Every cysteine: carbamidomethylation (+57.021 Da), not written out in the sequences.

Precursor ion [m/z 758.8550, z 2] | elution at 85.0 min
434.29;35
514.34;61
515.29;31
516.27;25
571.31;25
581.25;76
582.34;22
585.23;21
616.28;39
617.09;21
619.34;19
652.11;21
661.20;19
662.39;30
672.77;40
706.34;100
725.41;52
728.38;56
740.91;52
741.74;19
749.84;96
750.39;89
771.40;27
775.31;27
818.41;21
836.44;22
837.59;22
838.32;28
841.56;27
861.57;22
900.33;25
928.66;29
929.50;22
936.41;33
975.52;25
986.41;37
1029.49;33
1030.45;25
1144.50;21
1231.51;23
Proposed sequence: ATLSDTSLM[Oxidation]FCVR
Match probability: 99%
Alternative assignments: none
Modified residues: oxidation on M9 | Chemical formula: C63H105N17O22S2 | Precursor mass error: -7.1 ppm | Bonds covered: 9 of 12 | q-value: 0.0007 | Protein match: 50S ribosomal protein L10 (AB1Y20_014309, A0AB34IFW6) | Protein positions: 50-62 | Species: Prymnesium parvum | Precursor neutral mass: 1515.695 Da
Explained peaks: 434.29 [y3] | 581.25 [y4] | 728.38 [y5] | 841.56 [y6] | 928.66 [y7] | 1029.49 [y8] | 1144.50 [y9] | 1231.51 [y10] | 616.28 [y10²⁺] | 672.77 [y11²⁺] | 936.41 [b9] | 571.31 [b6-H2O] | 771.40 [b8-H2O] | 749.84 [prec-H2O²⁺] | 582.34 [y4 13C] | 929.50 [y7 13C] | 1030.45 [y8 13C]

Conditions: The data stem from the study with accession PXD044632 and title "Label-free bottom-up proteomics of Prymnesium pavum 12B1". This sample is of Prymnesium parvum origin. Sample details: strain: 12B1; material: lyophilized cell pellet; extract: tryptic peptides (urea/SDS lysate). The protease here was trypsin. Spectra from Orbitrap Fusion, fragmentation method CID. Fragment masses are of low resolution, good to about 0.5 m/z.